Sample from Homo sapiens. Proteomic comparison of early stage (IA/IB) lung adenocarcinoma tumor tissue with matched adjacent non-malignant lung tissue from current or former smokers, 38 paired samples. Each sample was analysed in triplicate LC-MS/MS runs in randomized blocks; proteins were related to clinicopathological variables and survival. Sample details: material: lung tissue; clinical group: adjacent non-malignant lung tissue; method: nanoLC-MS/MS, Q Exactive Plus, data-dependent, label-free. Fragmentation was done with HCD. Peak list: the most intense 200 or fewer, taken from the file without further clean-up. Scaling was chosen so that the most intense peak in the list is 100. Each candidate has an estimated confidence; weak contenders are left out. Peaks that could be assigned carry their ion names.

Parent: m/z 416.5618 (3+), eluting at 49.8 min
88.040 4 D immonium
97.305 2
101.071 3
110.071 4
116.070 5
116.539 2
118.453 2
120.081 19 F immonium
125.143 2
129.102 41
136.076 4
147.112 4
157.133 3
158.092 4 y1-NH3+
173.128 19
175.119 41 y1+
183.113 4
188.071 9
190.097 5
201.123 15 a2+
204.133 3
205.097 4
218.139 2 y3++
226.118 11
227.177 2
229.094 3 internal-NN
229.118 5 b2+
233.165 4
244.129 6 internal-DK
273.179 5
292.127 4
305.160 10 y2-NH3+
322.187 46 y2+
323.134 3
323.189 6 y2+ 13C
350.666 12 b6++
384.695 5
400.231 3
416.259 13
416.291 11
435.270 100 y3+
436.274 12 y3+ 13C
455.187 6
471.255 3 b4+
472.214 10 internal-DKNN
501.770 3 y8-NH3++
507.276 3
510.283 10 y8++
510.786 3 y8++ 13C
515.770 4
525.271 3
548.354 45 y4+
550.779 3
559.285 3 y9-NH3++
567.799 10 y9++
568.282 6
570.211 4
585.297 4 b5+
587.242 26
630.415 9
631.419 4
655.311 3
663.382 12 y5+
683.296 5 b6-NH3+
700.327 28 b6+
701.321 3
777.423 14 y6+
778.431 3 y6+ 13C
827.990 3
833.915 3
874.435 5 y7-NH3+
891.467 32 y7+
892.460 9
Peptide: LDKNNDLLFR
Confidence: moderate, 80%
Competing matches: IDKNNDLLFR - very weak, 15%
The sequence fits with Ile and with Leu.
Measured neutral mass: 1246.664 Da